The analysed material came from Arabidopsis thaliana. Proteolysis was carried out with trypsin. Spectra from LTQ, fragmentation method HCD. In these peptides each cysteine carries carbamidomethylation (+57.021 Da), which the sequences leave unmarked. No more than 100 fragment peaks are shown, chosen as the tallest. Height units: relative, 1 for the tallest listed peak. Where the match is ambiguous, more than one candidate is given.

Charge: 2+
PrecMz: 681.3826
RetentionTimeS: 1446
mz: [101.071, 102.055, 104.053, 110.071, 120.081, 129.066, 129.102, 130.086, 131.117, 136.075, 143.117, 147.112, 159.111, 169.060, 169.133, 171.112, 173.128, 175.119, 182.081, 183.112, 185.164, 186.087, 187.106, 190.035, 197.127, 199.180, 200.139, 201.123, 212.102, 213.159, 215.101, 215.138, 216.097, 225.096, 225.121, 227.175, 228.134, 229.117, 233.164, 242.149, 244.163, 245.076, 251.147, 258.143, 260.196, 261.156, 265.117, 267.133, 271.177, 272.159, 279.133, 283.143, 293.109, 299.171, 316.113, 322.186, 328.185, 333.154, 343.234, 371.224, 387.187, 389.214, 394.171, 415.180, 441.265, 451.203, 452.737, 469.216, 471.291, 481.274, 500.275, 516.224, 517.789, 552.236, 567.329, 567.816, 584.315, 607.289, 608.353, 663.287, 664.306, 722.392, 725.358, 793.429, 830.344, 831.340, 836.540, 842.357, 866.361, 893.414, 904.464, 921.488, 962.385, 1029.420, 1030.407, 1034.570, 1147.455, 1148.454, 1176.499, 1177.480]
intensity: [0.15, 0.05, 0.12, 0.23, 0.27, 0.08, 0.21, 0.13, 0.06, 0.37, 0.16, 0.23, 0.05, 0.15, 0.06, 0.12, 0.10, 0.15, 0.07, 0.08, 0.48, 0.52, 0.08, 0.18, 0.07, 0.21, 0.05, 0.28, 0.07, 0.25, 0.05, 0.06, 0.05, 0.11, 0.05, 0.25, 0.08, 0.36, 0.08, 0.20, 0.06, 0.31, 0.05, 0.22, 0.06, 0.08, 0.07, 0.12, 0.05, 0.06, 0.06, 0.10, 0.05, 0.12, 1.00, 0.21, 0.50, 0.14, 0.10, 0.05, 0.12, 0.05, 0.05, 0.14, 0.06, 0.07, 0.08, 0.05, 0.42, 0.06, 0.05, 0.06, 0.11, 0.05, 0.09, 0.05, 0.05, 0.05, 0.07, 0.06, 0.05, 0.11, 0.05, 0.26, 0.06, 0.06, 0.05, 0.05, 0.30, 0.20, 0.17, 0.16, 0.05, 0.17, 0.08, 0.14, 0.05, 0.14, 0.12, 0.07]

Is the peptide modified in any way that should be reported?
No modifications to list.

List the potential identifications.
LDVLQANHPNLK
ID confidence: 0.99

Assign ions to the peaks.
ion	m/z
Q immonium	101.071
H immonium	110.071
y1-H2O	129.102
y1-NH3	130.086
y1	147.112
a2	201.123
b2	229.117
y2	260.196
b3	328.185
b4	441.265
QANH internal	451.203
y8-NH3++	452.737
y4	471.291
y9++	517.789
y5	608.353
y6	722.392
y7	793.429
y8-NH3	904.464
y8	921.488
y9	1034.570

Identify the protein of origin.
NADH-cytochrome b5 reductase-like protein (CBR2, P83291), residues 238 to 249.

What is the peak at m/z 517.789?
The ion at m/z 517.789 is y9++, corresponding to the last 9 residues (LQANHPNLK), charge 2+.